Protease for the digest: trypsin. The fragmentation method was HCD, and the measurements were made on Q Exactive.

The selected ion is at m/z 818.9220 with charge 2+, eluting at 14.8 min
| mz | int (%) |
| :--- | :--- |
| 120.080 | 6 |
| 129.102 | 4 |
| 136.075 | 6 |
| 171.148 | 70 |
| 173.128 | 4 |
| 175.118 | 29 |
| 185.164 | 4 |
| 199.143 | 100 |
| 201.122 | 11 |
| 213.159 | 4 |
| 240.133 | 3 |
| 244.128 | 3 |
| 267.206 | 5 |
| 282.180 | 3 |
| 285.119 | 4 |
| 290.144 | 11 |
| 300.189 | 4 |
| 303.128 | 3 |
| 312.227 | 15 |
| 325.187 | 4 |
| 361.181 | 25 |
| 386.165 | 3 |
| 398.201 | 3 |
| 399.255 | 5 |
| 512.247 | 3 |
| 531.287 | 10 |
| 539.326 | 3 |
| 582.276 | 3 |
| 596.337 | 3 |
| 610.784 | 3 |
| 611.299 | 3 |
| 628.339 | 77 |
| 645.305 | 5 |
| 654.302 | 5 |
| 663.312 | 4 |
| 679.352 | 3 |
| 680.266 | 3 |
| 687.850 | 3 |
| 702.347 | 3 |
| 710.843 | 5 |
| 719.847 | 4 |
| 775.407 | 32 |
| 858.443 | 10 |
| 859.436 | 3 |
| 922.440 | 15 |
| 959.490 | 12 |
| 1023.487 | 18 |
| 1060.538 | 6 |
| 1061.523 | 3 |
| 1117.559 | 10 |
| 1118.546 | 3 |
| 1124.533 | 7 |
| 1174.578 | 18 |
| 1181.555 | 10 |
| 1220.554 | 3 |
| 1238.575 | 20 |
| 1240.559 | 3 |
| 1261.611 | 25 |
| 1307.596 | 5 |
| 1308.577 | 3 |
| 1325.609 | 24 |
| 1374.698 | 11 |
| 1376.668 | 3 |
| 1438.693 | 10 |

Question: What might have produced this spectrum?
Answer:
* VVLSGGTTM(+15.99)FPGIADR, probability 99%

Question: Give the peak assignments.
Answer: 120.080 -> F immonium, 171.148 -> a2, 173.128 -> int LS-CO, 175.118 -> y1, 185.164 -> int VL-CO, 199.143 -> b2, 201.122 -> int LS, 213.159 -> int VL, 282.180 -> int VLS-H2O, 290.144 -> y2, 300.189 -> int VLS, 303.128 -> int SGGT, 312.227 -> b3, 361.181 -> y3, 399.255 -> b4, 512.247 -> y9 2+, 531.287 -> y5, 582.276 -> y11-H2O 2+, 596.337 -> b7-H2O, 610.784 -> y12-H2O 2+, 628.339 -> y6, 654.302 -> y13-H2O 2+, 663.312 -> y13 2+, 687.850 -> y14-CH4SO 2+, 710.843 -> y14-H2O 2+, 719.847 -> y14 2+, 775.407 -> y7, 858.443 -> y8-CH4SO, 922.440 -> y8, 959.490 -> y9-CH4SO, 1023.487 -> y9, 1060.538 -> y10-CH4SO, 1117.559 -> y11-CH4SO, 1124.533 -> y10, 1174.578 -> y12-CH4SO, 1181.555 -> y11, 1238.575 -> y12, 1261.611 -> y13-CH4SO, 1307.596 -> y13-H2O, 1308.577 -> y13-NH3, 1325.609 -> y13, 1374.698 -> y14-CH4SO, 1438.693 -> y14